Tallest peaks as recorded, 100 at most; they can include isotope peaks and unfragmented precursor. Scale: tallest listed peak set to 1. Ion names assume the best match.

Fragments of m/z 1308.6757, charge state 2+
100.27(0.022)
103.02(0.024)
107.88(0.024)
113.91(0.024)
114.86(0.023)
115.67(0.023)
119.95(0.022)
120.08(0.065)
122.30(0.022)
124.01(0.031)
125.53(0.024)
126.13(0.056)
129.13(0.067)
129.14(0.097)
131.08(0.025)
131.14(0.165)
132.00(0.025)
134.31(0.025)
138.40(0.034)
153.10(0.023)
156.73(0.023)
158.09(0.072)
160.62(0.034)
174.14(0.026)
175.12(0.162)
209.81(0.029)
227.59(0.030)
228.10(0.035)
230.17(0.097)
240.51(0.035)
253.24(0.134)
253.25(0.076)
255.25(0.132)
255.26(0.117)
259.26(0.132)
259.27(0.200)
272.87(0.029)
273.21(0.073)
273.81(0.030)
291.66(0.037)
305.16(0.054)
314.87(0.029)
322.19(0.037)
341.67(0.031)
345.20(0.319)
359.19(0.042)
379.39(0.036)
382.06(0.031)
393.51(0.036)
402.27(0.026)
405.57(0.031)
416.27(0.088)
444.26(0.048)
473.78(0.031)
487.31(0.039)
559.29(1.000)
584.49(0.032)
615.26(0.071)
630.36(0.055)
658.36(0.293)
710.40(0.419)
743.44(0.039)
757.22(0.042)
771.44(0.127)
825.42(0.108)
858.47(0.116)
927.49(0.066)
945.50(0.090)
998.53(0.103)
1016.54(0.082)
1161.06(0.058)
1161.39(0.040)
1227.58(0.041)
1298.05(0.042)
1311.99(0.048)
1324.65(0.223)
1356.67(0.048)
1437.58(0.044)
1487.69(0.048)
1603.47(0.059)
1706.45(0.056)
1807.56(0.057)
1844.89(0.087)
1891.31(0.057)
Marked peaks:
- imm(F), 120.08
- tag reporter, 126.13
- tag reporter, 129.13
- tag reporter, 129.14
- tag reporter, 131.14
- y1-NH3, 158.09
- y1, 175.12
- cleaved tag, 230.17
- y2-NH3, 305.16
- y2, 322.19
- b1, 345.20
- internal LSSA, 359.19
- a2, 416.27
- b2, 444.26
- b3, 559.29
- internal PSVTDD, 615.26
- a4, 630.36
- b4, 658.36
- y5, 710.40
- a5, 743.44
- b5, 771.44
- y6, 825.42
- b6, 858.47
- b7-H2O, 927.49
- b7, 945.50
- b8-H2O, 998.53
- b8, 1016.54
- y10, 1227.58
- y11, 1324.65
- y12, 1487.69
Peptide call: (+229.16)-DVDVLSSALYPSVTDDFLQFR [secure]
Mods: a TMT 6/10/11-plex tag on the N-terminus
Molecular formula: C116[13C]4H183N26[15N]O38
Calculated monoisotopic mass: 2615.3322 Da
Explained intensity: 63%
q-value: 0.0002
Source protein: Pyruvate carboxylase (MGAL_10B041924, A0A8B6G4G5)
Location: 570-590

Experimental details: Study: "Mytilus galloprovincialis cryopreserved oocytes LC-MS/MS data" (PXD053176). The material is from Mytilus galloprovincialis. The study tests how two cryoprotectants, dimethyl sulfoxide and ethylene glycol, affect Mediterranean mussel oocytes, either alone with flash freezing or followed by monitored slow freezing, against seawater controls. Oocytes from four females were split into five treatments. The 20 samples were TMT-labelled and pooled, so each run holds a mix of conditions. Sample conditions: material: oocytes; multiplexed conditions: seawater control, DMSO 1.5 M, ethylene glycol 1.5 M, each cryoprotectant with flash freezing or monitored slow freezing; fraction: 5. Cleavage enzyme: trypsin. Acquisition was done on LTQ Orbitrap Elite.